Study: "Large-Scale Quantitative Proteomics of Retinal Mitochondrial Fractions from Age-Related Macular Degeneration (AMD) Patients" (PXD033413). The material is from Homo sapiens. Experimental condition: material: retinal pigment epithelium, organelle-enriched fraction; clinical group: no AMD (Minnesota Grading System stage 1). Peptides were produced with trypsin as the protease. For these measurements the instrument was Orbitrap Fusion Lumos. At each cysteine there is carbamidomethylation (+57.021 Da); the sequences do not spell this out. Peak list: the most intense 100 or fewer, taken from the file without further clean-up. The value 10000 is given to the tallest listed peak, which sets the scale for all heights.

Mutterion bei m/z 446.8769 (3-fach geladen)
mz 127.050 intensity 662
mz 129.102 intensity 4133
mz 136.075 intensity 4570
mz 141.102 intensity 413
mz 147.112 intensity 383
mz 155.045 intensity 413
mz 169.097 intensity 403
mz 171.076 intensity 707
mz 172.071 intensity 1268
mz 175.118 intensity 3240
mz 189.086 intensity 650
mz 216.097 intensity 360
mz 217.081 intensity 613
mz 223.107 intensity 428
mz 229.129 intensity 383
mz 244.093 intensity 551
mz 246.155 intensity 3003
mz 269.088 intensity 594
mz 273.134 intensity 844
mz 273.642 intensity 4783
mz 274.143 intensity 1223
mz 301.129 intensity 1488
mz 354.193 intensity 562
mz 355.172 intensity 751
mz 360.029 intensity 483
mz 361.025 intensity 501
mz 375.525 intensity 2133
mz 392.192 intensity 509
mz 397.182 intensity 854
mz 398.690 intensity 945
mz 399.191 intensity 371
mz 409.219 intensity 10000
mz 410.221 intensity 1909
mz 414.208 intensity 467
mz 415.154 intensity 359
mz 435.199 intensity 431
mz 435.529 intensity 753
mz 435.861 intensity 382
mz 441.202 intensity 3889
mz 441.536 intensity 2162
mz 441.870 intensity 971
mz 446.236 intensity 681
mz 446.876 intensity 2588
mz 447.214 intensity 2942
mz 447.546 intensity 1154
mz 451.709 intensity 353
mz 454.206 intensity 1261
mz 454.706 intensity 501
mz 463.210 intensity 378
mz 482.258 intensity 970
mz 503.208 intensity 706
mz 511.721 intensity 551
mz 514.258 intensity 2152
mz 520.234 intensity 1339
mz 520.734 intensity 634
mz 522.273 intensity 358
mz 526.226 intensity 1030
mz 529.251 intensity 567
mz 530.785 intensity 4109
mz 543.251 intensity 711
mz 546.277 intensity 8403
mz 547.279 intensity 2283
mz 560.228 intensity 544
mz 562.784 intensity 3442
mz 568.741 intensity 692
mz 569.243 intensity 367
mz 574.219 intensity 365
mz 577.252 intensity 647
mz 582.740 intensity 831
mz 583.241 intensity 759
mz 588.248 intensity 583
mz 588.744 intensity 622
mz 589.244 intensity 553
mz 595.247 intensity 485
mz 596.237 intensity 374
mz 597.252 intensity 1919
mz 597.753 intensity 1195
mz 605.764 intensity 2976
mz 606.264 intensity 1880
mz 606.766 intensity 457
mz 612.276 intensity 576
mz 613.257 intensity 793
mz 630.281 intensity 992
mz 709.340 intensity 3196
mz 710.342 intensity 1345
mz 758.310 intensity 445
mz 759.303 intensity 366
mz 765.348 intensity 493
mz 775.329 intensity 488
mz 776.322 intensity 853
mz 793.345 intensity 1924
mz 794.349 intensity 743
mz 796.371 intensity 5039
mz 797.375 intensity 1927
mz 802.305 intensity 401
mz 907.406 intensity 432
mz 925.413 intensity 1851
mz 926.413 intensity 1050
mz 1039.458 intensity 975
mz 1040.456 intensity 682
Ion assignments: 175.118 y1, 246.155 y2, 409.219 y3, 546.277 y4, 273.642 y4++, 709.340 y5, 355.172 y5++, 796.371 y6, 398.690 y6++, 925.413 y7, 463.210 y7++, 1039.458 y8, 520.234 y8++, 577.252 y9++, 605.764 y10++, 414.208 b4, 543.251 b5, 630.281 b6, 793.345 b7, 229.129 y2-NH3, 392.192 y3-NH3, 529.251 y4-NH3, 907.406 y7-H2O, 454.206 y7-H2O++, 511.721 y8-NH3++, 568.741 y9-NH3++, 597.252 y10-NH3++, 169.097 b2-NH3, 526.226 b5-NH3, 612.276 b6-H2O, 613.257 b6-NH3, 775.329 b7-H2O, 776.322 b7-NH3, 765.348 a7, 441.202 precursor-NH3+++, 446.876 precursor+++, 172.071 int GN, 189.086 int ES-CO, 216.097 int NE-CO, 217.081 int ES, 244.093 int NE, 273.134 int YH-CO, 301.129 int YH, 415.154 int GNNE, 136.075 immonium Y, 274.143 y4++ 13C, 399.191 y6++ 13C, 410.221 y3 13C, 441.536 precursor-NH3+++ 13C, 441.870 precursor-NH3+++ 13C2, 447.214 precursor+++ 13C, 447.546 precursor+++ 13C2, 454.706 y7-H2O++ 13C, 520.734 y8++ 13C, 547.279 y4 13C, 569.243 y9-NH3++ 13C, 597.753 y10-NH3++ 13C, 606.264 y10++ 13C, 606.766 y10++ 13C2, 710.342 y5 13C, 794.349 b7 13C, 797.375 y6 13C, 926.413 y7 13C, 1040.456 y8 13C
Best candidate: KGNNESYHYAR
Reliability: 99%
Modified residues: none; Precursor mass error: -1.8 ppm; Share of listed intensity explained: 76%; Bonds covered: 10 of 10; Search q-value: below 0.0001; Protein: 1,4-alpha-glucan-branching enzyme (GBE1, Q04446); Residues: 554-564; Taxon: Homo sapiens; Observed mass: 1337.609 Da